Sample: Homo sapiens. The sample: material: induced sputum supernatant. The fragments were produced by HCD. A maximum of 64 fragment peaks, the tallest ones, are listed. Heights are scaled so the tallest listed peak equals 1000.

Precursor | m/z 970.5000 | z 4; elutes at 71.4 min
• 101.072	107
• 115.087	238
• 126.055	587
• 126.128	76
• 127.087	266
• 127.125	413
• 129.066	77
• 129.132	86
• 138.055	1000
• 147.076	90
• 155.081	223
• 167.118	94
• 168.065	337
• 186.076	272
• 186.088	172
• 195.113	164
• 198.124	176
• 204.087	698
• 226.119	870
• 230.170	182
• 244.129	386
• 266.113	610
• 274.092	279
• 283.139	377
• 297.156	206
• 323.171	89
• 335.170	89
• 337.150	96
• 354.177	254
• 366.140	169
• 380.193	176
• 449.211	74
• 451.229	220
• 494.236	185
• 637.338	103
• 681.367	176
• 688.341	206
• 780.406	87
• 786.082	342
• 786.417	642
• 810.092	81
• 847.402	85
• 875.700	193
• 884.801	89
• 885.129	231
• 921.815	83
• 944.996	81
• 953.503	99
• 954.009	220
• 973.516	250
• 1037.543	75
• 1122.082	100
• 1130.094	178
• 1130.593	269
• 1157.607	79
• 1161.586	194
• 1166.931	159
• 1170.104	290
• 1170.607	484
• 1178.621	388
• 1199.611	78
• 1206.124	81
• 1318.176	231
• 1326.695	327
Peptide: QGPPPPAGGNPQQPQAPPAGQPQGPPRPPQGGRPSRPPQ at M+1, 85%
Mods: none
Formula: C168H261N57O50
Intensity explained: 54%
Order not fixed by the main ion series: Q1-G2, P5-Q13, P14-A16, P18-Q21, P22-R27, P28-R33, P34-P37
Assigned peaks: 147.076 y1, 244.129 y2, 681.367 y6, 637.338 y12^2, 953.503 y18^2, 1130.094 y22^2, 1178.621 y23^2, 786.082 y23^3, 1326.695 y26^2, 884.801 y26^3, 1166.931 y35^3, 186.088 b2, 283.139 b3, 380.193 b4, 129.066 y1-18, 226.119 y2-18, 323.171 y3-18, 944.996 y18-17^2, 1037.543 y20-17^2, 1170.104 y23-17^2, 1318.176 y26-17^2, 266.113 b3-17, 101.072 a1, 297.156 int. PQA, 354.177 int. PQQ, 451.229 int. PQQP, 494.236 int. PPAGGN, 786.417 y23^3 M+1, 885.129 y26^3 M+1, 954.009 y18^2 M+1, 1130.593 y22^2 M+1, 1170.607 y23-17^2 M+1